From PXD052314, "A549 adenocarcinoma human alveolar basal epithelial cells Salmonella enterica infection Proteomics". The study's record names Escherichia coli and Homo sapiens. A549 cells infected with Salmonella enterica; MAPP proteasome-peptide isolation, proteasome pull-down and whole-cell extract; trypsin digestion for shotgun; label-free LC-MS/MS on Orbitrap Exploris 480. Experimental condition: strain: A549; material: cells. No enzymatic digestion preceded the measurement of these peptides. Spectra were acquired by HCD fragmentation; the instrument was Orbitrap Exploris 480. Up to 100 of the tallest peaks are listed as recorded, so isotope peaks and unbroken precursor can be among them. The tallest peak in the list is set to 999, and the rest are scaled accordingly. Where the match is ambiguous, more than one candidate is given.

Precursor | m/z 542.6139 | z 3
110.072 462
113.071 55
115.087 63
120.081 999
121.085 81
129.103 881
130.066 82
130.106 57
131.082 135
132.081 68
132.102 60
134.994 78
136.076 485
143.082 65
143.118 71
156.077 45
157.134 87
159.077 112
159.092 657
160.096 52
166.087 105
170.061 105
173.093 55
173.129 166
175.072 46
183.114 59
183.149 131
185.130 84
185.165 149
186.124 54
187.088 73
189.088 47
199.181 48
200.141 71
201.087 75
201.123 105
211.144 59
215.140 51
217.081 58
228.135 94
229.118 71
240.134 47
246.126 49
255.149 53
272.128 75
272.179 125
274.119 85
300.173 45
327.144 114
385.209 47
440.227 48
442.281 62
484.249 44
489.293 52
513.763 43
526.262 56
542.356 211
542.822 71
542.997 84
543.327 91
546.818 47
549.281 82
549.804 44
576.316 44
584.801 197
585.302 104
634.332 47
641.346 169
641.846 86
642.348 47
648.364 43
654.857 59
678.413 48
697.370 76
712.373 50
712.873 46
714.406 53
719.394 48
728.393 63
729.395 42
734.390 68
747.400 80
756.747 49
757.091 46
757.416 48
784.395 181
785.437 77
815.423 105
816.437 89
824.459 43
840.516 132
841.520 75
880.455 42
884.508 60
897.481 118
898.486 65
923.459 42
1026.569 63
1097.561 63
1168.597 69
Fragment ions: 440.227 y4+, 697.370 y6+ +KE, 784.395 y7+ +S, 897.481 y8+ +L, 513.763 y9++ +E, 1097.561 y10+ +A, 549.281 y10++, 1168.597 y11+ +A, 584.801 y11++, 641.346 y12++ +L, 734.390 y13++ +W, 159.077 b2+ +AS, 228.135 y2-H2O+, 229.118 y2-NH3+, 880.455 y8-NH3+, 327.144 b3-H2O+, 131.082 a2+, 385.209 int. LAAE, 110.072 H immonium, 159.092 W immonium, 160.096 W immonium M+1, 585.302 y11++ M+1, 641.846 y12++ M+1, 642.348 y12++ M+2, 898.486 y8+ M+1
Interpretation: ASWLAAELSKEGHQV
Match probability: 99%
Modified residues: none
Chemical formula: C72H112N20O23
Precursor error: -0.6 ppm
Intensity explained: 30%
Cleavages seen: 9 of 14
Measured neutral mass: 1624.820 Da